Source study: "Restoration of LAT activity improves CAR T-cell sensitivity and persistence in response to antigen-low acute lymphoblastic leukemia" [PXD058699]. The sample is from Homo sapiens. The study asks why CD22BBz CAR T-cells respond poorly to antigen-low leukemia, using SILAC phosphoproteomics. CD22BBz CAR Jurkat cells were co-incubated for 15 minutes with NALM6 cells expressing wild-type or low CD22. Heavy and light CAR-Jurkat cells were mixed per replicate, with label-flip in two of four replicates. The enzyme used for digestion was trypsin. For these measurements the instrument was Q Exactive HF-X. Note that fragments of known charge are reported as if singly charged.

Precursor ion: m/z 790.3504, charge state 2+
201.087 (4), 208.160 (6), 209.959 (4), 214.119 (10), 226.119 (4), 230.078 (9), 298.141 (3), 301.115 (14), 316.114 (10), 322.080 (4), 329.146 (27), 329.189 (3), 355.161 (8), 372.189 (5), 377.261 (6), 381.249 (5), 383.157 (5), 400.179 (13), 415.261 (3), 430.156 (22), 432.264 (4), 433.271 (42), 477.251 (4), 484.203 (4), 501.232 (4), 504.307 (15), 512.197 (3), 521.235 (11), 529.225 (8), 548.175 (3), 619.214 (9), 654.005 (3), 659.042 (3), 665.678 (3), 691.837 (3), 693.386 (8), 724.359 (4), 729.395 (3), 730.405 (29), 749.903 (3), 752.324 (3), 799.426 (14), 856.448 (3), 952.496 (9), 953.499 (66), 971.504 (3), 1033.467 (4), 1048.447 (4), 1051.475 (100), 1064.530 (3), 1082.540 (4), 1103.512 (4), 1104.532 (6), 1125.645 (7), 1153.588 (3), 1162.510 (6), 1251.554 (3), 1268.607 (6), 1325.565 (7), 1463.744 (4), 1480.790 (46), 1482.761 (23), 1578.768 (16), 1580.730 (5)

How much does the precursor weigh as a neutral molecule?
1578.686 Da = 2 × (m/z − 1.00728).

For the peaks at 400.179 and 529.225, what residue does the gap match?
The step is 129.046; glutamate (E) has residue mass 129.043 and matches it.

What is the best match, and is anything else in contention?
VNDAEPGS(+79.97)PEAPQGK(+4.03) (high)

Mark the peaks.
y2+: 208.160
y4+: 433.271
y5+: 504.307
y7+: 730.405
y10+: 1051.475
y12+: 1251.554
b2+: 214.119
b3+: 329.146
b4+: 400.179
b5+: 529.225
y4-H2O+: 415.261
y8-H3PO4+: 799.426
y9-H3PO4+: 856.448
y10-H3PO4+: 953.499
y10-H2O+: 1033.467
y10-H3PO4++: 477.251
y11-H3PO4+: 1082.540
y11-H2O+: 1162.510
y12-H3PO4+: 1153.588
y13-H3PO4+: 1268.607
b4-NH3+: 383.157
b5-NH3+: 512.197
b8-H3PO4+: 752.324
a4+: 372.189
a5+: 501.232
internal AE: 201.087
internal PQ: 226.119
internal ND: 230.078
internal AEP: 298.141
internal NDA: 301.115
internal DAE: 316.114
internal PGS(+79.97): 322.080
internal AEPG: 355.161
internal NDAE: 430.156
internal PGS(+79.97)PE: 548.175
internal PGS(+79.97)PEA: 619.214